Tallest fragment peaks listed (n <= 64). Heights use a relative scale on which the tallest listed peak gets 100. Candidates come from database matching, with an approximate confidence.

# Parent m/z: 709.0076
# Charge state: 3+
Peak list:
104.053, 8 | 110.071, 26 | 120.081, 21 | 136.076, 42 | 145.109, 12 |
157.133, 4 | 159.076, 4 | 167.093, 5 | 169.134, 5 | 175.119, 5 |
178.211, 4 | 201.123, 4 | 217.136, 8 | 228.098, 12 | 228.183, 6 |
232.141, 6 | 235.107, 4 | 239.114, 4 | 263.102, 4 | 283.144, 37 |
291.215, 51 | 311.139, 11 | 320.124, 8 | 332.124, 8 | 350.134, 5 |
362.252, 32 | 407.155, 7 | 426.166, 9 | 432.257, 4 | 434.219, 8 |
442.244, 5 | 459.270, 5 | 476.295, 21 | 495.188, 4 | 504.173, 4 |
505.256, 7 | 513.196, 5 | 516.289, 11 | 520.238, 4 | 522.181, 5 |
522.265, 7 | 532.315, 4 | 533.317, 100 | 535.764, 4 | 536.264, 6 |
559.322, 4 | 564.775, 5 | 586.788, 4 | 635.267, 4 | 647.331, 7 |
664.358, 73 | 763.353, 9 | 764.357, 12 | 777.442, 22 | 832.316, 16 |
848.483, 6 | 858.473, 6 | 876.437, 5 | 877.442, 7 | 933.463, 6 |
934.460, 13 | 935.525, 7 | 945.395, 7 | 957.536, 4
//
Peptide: YFDSFGDLSSASAIMGNAK(itraq4)
Estimated confidence: 99%
Molecular formula: C91[13C]3H141N22[15N]O31S
Precursor error: +2.5 ppm
Share of listed intensity explained: 70%
Backbone bonds with an ion: 12 of 18
Observed mass: 2124.001 Da
Explained peaks: y_1 +K(itraq4) at 291.215, y_2 +A at 362.252, y_3 +N at 476.295, y_4 +G at 533.317, y_5 +M at 664.358, y_6 +I at 777.442, y_7 +A at 848.483, b_2 +YF at 311.139, b_3 +D at 426.166, b_4 +S at 513.196, b_7 +FGD at 832.316, b_8 +L at 945.395, y_3-NH3 at 459.270, y_4-NH3 at 516.289, y_5-NH3 at 647.331, b_4-H2O at 495.188, a_2 at 283.144, SA internal at 159.076, LS internal at 201.123, SF internal at 235.107, FD internal at 263.102, FGD internal at 320.124, FDS-H2O internal at 332.124, FDS internal at 350.134, DSFG internal at 407.155, imm(M) at 104.053, imm(F) at 120.081, imm(Y) at 136.076, whole tag at 145.109

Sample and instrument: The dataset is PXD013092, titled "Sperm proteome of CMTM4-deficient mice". Sample species: Mus musculus. Experimental condition: material: sperm; itraq mix: Cmtm4 knockout and wild type. Digested with trypsin. For these measurements the instrument was Q Exactive.